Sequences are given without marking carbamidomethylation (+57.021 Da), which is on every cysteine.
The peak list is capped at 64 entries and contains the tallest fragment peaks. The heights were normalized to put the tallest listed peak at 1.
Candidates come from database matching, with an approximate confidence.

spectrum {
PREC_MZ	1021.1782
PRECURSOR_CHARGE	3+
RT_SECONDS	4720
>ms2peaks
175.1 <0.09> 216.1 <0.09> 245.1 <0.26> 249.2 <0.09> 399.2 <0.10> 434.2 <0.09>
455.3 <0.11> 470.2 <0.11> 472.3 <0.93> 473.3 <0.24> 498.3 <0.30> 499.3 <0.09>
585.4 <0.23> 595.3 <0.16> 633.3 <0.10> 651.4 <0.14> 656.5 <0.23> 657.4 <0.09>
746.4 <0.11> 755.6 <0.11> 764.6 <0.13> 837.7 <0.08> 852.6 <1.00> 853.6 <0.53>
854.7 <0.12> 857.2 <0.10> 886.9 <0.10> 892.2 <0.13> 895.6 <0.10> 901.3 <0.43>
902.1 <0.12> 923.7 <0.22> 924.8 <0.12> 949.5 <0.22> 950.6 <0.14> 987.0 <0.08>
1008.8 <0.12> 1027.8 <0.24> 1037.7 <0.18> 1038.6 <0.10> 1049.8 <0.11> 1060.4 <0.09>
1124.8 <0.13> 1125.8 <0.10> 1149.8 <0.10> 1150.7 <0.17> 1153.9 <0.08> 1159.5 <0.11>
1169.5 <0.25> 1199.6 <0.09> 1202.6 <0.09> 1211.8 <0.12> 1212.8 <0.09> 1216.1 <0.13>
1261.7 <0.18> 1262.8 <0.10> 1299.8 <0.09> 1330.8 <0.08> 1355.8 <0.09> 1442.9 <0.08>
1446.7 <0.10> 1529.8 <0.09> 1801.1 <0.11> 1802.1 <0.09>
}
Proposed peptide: YIASSELPM[Oxidation]PGVPSSSSGSSSNAPVALPISR, probability 0.99
Modified residues: oxidation on M9
Error: +1.8 ppm
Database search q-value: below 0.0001
From protein: Myosin F (TGME49_278870, A0A125YRU2)
Position in protein: 144-174
Protein's organism: Toxoplasma gondii
Order not fixed by the main ion series: Y1-E6, P8-M9, P10-V12, P13-S15, G18-S19, P28-S30
Labelled peaks:
852.6,y8
472.3,y4
853.6,y8 iso1
901.3,y19^2
245.1,y2-NH3
1027.8,y22^2
473.3,y4 iso1
585.4,y5
656.5,y6
923.7,y9
1261.7,b12
1037.7,y10
651.4,b6
1124.8,y11
764.6,b7
892.2,y19-H2O^2
1211.8,y12
924.8,y9 iso1
746.4,b7-H2O
455.3,y4-NH3
755.6,y7
1801.1,y19
1262.8,b12 iso1
633.3,b6-H2O
1149.8,y24^2
1038.6,y10 iso1
1125.8,y11 iso1
1355.8,y14
175.1,y1
1529.8,y16
1802.1,y19 iso1
657.4,y6 iso1
249.2,a2
1212.8,y12 iso1
1442.9,y15
1330.8,a13

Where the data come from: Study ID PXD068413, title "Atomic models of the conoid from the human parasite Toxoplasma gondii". Sample source (organism): Toxoplasma gondii. Cleavage enzyme: trypsin. Instrument = Orbitrap Eclipse. Expect fragment mass errors of up to 0.5 m/z.